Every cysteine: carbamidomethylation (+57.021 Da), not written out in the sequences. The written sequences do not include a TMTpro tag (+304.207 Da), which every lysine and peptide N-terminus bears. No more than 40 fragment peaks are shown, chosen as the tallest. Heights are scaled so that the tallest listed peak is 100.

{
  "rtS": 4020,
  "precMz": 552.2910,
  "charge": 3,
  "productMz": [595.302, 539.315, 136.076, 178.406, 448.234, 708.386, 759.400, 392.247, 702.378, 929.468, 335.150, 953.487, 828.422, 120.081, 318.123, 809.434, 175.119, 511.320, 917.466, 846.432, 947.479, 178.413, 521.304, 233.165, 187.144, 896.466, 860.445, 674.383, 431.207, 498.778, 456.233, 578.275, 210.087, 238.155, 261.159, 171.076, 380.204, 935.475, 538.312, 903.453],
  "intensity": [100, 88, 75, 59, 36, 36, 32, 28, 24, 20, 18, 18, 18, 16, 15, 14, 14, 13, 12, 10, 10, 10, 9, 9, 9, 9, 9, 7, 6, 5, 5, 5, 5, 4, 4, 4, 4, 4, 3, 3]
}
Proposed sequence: SFYGSTLFLCR (secure)
PTMs: only the fixed ones
Formula: C70[13C]7H116N16[15N]2O20S
Precursor mass error: +0.1 ppm
Matched intensity: 83%
Bonds covered: 10 of 10
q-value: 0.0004
Protein: Fatty acid synthase (FASN, P49327)
Precursor neutral mass: 1653.851 Da
Peak annotations: imm(F) 120.081 | imm(Y) 136.076 | y1+ 175.119 | internal-LF-CO 233.165 | internal-LF 261.159 | y2-NH3+ 318.123 | y2+ 335.150 | b1+ 392.247 | y3-NH3+ 431.207 | y3+ 448.234 | a2+ 511.320 | b2-H2O+ 521.304 | b2+ 539.315 | y4-NH3+ 578.275 | y4+ 595.302 | a3+ 674.383 | b3+ 702.378 | y5+ 708.386 | b4+ 759.400 | y6+ 809.434 | b5-H2O+ 828.422 | b5+ 846.432 | y7+ 896.466 | b6-H2O+ 929.468 | y8-H2O+ 935.475 | b6+ 947.479 | y8+ 953.487

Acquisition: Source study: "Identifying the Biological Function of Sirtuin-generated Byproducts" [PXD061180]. The sample was taken from Homo sapiens. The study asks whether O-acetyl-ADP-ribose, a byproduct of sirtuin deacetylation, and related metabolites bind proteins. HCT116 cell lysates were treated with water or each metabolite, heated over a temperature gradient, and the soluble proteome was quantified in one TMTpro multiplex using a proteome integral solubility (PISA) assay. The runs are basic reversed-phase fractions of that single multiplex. Conditions of this sample: strain: HCT116; material: cell lysate; extract: soluble fraction after 48-58 °C heat gradient; multiplexed treatments: water control, O-acetyl-ADP-ribose, ADP-ribose, nicotinamide, NAD, AMP (1 mM each). Cleavage enzyme: trypsin. Data were collected with HCD fragmentation on Orbitrap Fusion Lumos.